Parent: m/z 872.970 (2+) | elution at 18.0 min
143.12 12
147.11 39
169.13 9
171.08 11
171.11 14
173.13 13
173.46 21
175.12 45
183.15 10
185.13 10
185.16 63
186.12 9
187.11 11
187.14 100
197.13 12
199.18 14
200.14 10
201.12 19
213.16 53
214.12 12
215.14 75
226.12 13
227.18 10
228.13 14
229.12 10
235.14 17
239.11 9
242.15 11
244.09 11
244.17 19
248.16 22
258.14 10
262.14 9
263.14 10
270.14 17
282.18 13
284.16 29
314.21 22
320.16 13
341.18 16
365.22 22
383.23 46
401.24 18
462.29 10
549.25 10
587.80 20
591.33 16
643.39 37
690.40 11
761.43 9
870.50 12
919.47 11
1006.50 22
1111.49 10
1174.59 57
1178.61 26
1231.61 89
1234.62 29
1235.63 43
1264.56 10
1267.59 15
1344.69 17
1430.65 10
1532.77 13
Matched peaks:
ion	m/z
y(1)	147.11
y(2)	248.16
y(4)	462.29
y(5)	591.33
y(6)	690.40
y(8)	919.47
y(9)	1006.50
y(11)	1174.59
y(11) 2+	587.80
y(12)	1231.61
y(13)	1344.69
y(15)	1532.77
b(2)	213.16
b(4)	401.24
b(3)-H2O	282.18
b(4)-H2O	383.23
a(2)	185.16
int GPA	226.12
Sequence: IVSTLGPASNDVETITK (prob. 99%)
Mods: none | Molecular formula: C75H129N19O28 | Monoisotopic mass: 1743.9254 Da | Bonds covered: 11 of 16

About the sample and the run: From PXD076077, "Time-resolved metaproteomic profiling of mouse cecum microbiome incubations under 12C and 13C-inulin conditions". The protease used was trypsin. Instrument and fragmentation method: Orbitrap Fusion, HCD.